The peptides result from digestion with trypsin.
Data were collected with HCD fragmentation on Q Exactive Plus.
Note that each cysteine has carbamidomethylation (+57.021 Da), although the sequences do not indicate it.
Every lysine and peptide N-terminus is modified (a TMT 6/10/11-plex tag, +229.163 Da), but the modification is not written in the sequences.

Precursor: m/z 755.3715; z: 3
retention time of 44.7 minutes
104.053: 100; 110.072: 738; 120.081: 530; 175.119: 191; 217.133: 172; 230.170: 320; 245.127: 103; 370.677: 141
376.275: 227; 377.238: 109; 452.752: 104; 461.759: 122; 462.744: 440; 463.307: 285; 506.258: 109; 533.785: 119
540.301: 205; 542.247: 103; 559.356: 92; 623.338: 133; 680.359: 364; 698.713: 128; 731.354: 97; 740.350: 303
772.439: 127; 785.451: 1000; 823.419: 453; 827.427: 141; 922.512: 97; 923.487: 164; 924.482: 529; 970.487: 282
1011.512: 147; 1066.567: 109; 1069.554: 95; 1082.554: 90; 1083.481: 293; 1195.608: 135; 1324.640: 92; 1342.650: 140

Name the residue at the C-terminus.
K, lysine.

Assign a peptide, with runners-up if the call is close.
SFEM(+15.99)IDDVASPFGCSK
Probability correct: 98%

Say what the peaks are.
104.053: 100 [imm M]; 110.072: 738 [n/a]; 120.081: 530 [imm F]; 175.119: 191 [n/a]; 217.133: 172 [internal PF-CO]; 230.170: 320 [tag ion]; 245.127: 103 [internal PF]; 370.677: 141 [n/a]
376.275: 227 [y1]; 377.238: 109 [n/a]; 452.752: 104 [n/a]; 461.759: 122 [n/a]; 462.744: 440 [y6²⁺]; 463.307: 285 [y2]; 506.258: 109 [y7²⁺]; 533.785: 119 [n/a]
540.301: 205 [n/a]; 542.247: 103 [n/a]; 559.356: 92 [n/a]; 623.338: 133 [y3]; 680.359: 364 [y4]; 698.713: 128 [n/a]; 731.354: 97 [n/a]; 740.350: 303 [b4]
772.439: 127 [n/a]; 785.451: 1000 [n/a]; 823.419: 453 [n/a]; 827.427: 141 [y5]; 922.512: 97 [n/a]; 923.487: 164 [n/a]; 924.482: 529 [y6]; 970.487: 282 [n/a]
1011.512: 147 [y7]; 1066.567: 109 [n/a]; 1069.554: 95 [n/a]; 1082.554: 90 [y8]; 1083.481: 293 [b7]; 1195.608: 135 [n/a]; 1324.640: 92 [n/a]; 1342.650: 140 [n/a]

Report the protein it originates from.
Molybdopterin oxidoreductase (DQK91_01690, A0A6P1ZMU5), residues 444 to 459; number of other genes with the same peptide: 1.

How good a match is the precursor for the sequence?
The error is +0.9 ppm relative to the theoretical m/z of 755.3708.

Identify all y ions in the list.
y1, y2, y3, y4, y5, y6, y7 and y8.

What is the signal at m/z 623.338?
For m/z 623.338, the assignment is y3: the last 3 residues (CSK), charge 1+.